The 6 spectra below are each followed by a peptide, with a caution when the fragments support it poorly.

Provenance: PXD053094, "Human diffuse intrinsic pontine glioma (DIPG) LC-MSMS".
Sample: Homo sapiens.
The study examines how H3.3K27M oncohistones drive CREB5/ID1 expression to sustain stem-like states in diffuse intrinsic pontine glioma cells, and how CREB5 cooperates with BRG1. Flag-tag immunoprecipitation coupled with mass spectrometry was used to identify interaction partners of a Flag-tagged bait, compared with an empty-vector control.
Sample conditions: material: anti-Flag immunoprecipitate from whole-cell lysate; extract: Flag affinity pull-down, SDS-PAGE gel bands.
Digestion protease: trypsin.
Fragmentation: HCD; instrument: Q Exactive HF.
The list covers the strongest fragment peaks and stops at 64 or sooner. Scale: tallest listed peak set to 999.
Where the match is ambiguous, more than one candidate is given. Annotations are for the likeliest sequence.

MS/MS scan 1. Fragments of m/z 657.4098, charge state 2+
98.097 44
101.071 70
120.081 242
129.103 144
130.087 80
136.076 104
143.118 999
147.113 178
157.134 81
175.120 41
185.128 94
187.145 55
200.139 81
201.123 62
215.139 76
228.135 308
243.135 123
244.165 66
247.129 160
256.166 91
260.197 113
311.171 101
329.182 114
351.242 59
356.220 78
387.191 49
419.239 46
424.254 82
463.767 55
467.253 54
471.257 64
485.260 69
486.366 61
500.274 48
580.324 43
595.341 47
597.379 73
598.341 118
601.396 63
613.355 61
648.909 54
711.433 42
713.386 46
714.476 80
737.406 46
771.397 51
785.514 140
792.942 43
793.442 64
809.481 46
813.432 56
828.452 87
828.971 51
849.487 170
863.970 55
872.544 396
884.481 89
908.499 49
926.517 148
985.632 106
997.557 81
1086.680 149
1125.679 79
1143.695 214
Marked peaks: 147.113 -> y1+; 260.197 -> y2+; 486.366 -> y4+; 601.396 -> y5+; 714.476 -> y6+; 785.514 -> y7+; 872.544 -> y8+; 985.632 -> y9+; 1086.680 -> y10+; 1143.695 -> y11+; 228.135 -> b2+; 329.182 -> b3+; 828.452 -> b8+; 129.103 -> y1-H2O+; 130.087 -> y1-NH3+; 1125.679 -> y11-H2O+; 311.171 -> b3-H2O+; 424.254 -> b4-H2O+; 143.118 -> a1+; 200.139 -> a2+; 157.134 -> internal-AL-CO; 185.128 -> internal-AL; 187.145 -> internal-TL-CO; 201.123 -> internal-LS; 215.139 -> internal-TL; 387.191 -> internal-SALD
Call: [+57.0215]-LGTLSALDILIK (0.80)
Neutral mass: 1312.805 Da

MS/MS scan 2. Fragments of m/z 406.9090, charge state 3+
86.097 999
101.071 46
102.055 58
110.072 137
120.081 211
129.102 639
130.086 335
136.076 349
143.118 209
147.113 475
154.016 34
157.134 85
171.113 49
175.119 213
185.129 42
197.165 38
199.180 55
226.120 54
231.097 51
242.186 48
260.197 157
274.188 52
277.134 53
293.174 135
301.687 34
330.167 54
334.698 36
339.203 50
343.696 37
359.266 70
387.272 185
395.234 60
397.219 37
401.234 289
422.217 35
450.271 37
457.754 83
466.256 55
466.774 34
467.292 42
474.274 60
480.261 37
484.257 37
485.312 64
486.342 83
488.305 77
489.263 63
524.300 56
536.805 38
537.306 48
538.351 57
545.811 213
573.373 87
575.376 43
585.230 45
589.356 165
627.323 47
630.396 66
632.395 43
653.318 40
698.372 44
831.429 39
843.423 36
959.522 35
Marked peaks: 147.113 -> y1+; 260.197 -> y2+; 359.266 -> y3+; 488.305 -> y4+; 589.356 -> y5+; 545.811 -> y9++; 242.186 -> b2+; 339.203 -> b3+; 959.522 -> b8+; 480.261 -> b8++; 536.805 -> b9++; 129.102 -> y1-H2O+; 130.086 -> y1-NH3+; 450.271 -> b4-NH3+; 843.423 -> b7-NH3+; 422.217 -> b7-NH3++; 401.234 -> precursor-NH3+++; 226.120 -> internal-D[-18.0106]K; 231.097 -> internal-TE; 330.167 -> internal-TEV; 86.097 -> Imm-L/I; 102.055 -> Imm-E; 136.076 -> Imm-Y; 537.306 -> b9++ 13C
Call: KID[-18.0106]KYTEVLK (0.90)
Calculated mass: 1217.7020 Da; Matched intensity: 61%; Protein's organism: Homo sapiens; Neutral mass: 1217.705 Da

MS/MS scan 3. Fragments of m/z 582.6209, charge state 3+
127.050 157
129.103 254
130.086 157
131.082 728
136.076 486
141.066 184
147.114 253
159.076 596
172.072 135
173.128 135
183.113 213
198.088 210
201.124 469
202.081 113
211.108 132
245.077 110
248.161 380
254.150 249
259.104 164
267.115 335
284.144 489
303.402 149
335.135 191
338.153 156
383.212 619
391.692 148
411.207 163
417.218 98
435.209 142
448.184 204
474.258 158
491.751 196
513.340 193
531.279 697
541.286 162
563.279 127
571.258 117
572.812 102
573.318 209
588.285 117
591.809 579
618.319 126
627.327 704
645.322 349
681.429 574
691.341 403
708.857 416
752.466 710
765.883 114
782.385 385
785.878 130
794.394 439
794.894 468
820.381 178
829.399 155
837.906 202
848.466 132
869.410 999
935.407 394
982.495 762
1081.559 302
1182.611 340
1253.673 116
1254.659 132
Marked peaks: 147.114 -> y1+; 248.161 -> y2+; 531.279 -> y4+; 645.322 -> y5+; 782.385 -> y6+; 391.692 -> y6++; 869.410 -> y7+; 435.209 -> y7++; 982.495 -> y8+; 491.751 -> y8++; 1081.559 -> y9+; 541.286 -> y9++; 1182.611 -> y10+; 591.809 -> y10++; 627.327 -> y11++; 708.857 -> y12++; 765.883 -> y13++; 794.394 -> y14++; 837.906 -> y15++; 159.076 -> b2+; 129.103 -> y1-H2O+; 130.086 -> y1-NH3+; 618.319 -> y11-H2O++; 785.878 -> y14-NH3++; 829.399 -> y15-NH3++; 141.066 -> b2-H2O+; 198.088 -> b3-H2O+; 131.082 -> a2+; 172.072 -> internal-GN; 173.128 -> internal-TV-CO; 183.113 -> internal-TV-H2O; 201.124 -> internal-TV; 259.104 -> internal-SGN; 335.135 -> internal-GNY; 136.076 -> Imm-Y; 794.894 -> y14++ 13C
Call: ASGNYATVISHNPE[+57.0215]TK (0.70)
Neutral mass: 1744.841 Da

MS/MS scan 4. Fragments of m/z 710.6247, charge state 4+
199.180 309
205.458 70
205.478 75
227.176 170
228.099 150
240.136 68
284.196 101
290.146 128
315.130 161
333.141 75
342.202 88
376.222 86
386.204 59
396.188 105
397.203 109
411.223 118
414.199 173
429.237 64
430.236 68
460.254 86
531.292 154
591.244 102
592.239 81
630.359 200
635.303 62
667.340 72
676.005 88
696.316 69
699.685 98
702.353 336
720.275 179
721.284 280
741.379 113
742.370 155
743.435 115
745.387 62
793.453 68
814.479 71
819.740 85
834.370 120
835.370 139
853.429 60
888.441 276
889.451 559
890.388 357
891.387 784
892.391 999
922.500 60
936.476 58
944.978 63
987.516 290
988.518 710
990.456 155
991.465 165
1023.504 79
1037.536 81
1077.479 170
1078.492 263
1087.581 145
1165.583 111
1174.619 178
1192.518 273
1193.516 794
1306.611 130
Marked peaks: 290.146 -> y2+; 460.254 -> y4+; 531.292 -> y5+; 630.359 -> y6+; 743.435 -> y7+; 814.479 -> y8+; 936.476 -> y17++; 819.740 -> y22+++; 284.196 -> b3+; 944.978 -> b17++; 676.005 -> b18+++; 699.685 -> b19+++; 386.204 -> y3-NH3+
Call: AVIVKNIDDGTSD[+57.0215]RPYSHALVAGIDR (0.15); AVIVKNIDDGTSDRPYSH[+57.0215]ALVAGIDR (0.15)
Localization is not certain.
Neutral mass: 2838.470 Da

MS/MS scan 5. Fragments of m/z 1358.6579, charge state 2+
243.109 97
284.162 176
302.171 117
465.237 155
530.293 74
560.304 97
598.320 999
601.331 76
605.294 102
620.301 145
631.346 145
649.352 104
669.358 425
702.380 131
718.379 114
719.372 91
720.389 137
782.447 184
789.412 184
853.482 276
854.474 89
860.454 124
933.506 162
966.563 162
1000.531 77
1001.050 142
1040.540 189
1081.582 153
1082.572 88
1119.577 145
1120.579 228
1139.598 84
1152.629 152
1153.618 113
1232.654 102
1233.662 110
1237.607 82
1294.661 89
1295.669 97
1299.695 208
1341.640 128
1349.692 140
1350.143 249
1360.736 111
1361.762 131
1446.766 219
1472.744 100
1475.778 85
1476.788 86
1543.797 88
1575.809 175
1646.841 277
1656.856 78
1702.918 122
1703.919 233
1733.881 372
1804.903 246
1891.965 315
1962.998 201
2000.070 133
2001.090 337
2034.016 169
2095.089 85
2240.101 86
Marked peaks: 620.301 -> y5+; 719.372 -> y6+; 933.506 -> y8+; 1119.577 -> y9+; 1232.654 -> y10+; 1360.736 -> y11+; 1475.778 -> y12+; 1702.918 -> y14+; 2000.070 -> y17+; 1000.531 -> y17++; 1237.607 -> y20++; 243.109 -> b2+; 1350.143 -> precursor-NH3++; 1233.662 -> y10+ 13C; 1476.788 -> y12+ 13C; 1703.919 -> y14+ 13C
Call: NQS[+79.9663]FC[+57.0215]PTVNLDKLWTLVSEQTR (0.85)
Calculated mass: 2715.2728 Da; Matched intensity: 19%; Protein's organism: Homo sapiens; Neutral mass: 2715.301 Da

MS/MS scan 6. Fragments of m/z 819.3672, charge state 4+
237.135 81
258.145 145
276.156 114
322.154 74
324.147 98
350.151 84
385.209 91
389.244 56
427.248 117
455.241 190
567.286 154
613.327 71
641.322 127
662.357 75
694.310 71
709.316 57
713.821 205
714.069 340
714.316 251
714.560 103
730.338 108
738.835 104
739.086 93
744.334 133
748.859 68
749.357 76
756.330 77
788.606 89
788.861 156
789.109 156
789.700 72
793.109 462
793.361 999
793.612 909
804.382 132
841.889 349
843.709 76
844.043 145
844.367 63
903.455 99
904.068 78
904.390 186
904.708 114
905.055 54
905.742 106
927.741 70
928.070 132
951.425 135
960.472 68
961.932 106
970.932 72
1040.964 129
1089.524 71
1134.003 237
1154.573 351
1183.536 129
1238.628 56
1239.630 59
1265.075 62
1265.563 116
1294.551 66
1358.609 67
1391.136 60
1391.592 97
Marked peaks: no assignments
Call: not identified
Neutral mass: 3273.440 Da